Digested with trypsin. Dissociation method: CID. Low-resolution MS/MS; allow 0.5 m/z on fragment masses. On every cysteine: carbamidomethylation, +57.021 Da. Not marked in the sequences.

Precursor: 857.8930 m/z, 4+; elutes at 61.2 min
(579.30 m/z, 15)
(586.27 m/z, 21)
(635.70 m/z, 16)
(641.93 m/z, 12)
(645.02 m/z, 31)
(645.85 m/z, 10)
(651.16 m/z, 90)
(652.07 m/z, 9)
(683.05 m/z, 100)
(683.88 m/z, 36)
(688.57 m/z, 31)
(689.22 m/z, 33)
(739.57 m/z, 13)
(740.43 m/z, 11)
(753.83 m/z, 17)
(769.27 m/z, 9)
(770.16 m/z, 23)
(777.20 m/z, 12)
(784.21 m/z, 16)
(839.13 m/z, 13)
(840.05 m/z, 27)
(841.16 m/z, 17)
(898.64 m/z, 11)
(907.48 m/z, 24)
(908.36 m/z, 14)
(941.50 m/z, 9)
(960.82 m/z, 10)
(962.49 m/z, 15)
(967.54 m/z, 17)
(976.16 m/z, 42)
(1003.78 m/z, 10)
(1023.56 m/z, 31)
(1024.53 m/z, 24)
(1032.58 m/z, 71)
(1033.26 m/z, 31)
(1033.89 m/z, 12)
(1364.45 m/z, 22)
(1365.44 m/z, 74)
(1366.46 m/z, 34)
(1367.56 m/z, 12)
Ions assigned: 586.27: b5-NH3 | 651.16: b16^3 | 683.05: y12^2 | 739.57: y13^2 | 753.83: b12^2 | 769.27: b20^3 | 898.64: b15-H2O^2 or y23-H2O^3 | 907.48: b15^2 | 976.16: b16^2 | 1003.78: b26^3 | 1023.56: b17-H2O^2 | 1032.58: b17^2 | 1364.45: y12
Candidates:
- ESEKENYLSEHCPPLHIPGSMSEVQELCK picked at isotope +1 | 50%
- ESEKENYLSEHCPPLHIPGSMSEVQ[Deamidated]ELCK | 35%